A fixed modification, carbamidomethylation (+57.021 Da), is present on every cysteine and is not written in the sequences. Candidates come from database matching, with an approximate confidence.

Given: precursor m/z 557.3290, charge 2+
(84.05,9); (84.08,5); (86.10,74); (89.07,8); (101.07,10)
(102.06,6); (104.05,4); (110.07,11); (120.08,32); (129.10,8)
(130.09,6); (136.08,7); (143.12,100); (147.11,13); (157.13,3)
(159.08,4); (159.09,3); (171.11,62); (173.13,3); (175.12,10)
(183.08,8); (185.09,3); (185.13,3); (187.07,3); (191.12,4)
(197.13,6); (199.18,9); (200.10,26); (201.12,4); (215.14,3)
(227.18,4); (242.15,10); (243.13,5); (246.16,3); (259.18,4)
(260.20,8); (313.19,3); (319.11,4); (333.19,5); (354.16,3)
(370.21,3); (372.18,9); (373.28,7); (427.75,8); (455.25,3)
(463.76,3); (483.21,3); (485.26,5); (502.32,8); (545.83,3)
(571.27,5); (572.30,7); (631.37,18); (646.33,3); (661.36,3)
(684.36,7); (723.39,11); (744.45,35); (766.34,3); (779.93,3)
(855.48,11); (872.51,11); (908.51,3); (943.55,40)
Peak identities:
y1 147.11
y2 260.20
y3 373.28
y4 502.32
y5 631.37
y6 744.45
y7 872.51
y8 943.55
b2 171.11
b3 242.15
b4 370.21
y1-18 129.10
y1-17 130.09
y7-17 855.48
y7-18(2+) 427.75
y8-17(2+) 463.76
a2 143.12
int LL-28 199.18
int AQ 200.10
int IE-28 215.14
int LL 227.18
int IE 243.13
int AQI 313.19
int IEE-18 354.16
int IEE 372.18
int IEEL 485.26
immonium E-18 84.05
immonium K-17 84.08
immonium L/I 86.10
immonium Q 101.07
immonium E 102.06
Suggested sequence: AVAQIEELLK
Conf.: 99%
Modified residues: none
Chemical formula: C50H88N12O16
Error: -0.6 ppm
Matched intensity: 74%
Protein match: Large ribosomal subunit protein uL4 (rplD, Q0K620)
Taxon: Cupriavidus necator
Observed mass: 1112.643 Da
Cleavage: one end was not made by the enzyme
Residues whose order the peaks leave open: A1-V2

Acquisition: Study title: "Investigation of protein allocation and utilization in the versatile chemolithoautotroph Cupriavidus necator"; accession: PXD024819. In terms of species, the sample is from Cupriavidus necator H16. Sample details: strain: H16 (DSM 428); genome: GCA_000009285.2; material: whole cells; setting: chemostat steady state; medium: minimal medium, ammonium limitation (fructose carbon source); dilution rate: 0.20 per hour. Proteins were digested with trypsin. The spectra come from Q Exactive HF, and fragmentation was by HCD.